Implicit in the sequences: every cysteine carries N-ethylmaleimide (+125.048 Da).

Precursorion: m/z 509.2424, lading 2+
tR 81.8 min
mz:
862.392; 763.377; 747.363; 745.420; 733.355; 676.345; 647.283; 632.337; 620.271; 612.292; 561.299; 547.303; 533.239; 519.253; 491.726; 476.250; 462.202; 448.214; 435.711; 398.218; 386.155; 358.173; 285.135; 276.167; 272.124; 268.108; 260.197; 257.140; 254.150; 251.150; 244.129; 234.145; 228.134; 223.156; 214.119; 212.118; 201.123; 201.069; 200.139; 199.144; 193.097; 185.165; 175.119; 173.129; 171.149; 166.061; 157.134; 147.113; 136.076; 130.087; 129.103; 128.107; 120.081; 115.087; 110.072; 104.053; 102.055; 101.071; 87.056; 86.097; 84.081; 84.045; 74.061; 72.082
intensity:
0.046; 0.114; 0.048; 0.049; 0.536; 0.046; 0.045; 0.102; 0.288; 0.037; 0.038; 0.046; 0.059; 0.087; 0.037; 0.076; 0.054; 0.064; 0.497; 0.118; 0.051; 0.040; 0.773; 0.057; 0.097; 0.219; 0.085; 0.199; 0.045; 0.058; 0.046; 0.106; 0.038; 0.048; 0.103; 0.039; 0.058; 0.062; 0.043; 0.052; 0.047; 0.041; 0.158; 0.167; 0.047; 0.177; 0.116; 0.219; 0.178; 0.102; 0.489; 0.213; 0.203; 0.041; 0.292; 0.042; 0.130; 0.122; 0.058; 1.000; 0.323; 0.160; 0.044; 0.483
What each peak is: y1+ (147.113), y2+ (234.145), y3+ (462.202), y4+ (533.239), y5+ (620.271), y6+ (733.355), y7++ (435.711), b2+ (285.135), b3+ (398.218), y1-H2O+ (129.103), y1-NH3+ (130.087), y6-H2O++ (358.173), a2+ (257.140), IS-CO internal (173.129), IS internal (201.123), HI-CO internal (223.156), HI internal (251.150), imm K-NH3 (84.081), imm L/I (86.097), imm H (110.072), imm F (120.081)
Candidate: FHISACSK
Confidence: almost certain, 99%
Other contenders: nothing close
Molecular formula: C45H68N12O13S
Calculated mass: 1016.4750 Da
Share of listed intensity explained: 60%
Bonds covered: 7 of 7
Neutral mass: 1016.470 Da
Order not fixed by the main ion series: none

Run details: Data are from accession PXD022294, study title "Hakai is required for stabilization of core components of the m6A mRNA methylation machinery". This one is from Drosophila melanogaster. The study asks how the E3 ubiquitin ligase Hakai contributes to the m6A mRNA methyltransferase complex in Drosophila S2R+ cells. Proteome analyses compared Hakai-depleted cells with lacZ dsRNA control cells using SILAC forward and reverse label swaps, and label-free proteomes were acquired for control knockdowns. The sample: strain: S2R+; material: cells; genotype: control knockdown (lacZ dsRNA). Digested with trypsin. Data were collected with HCD fragmentation on Q Exactive Plus.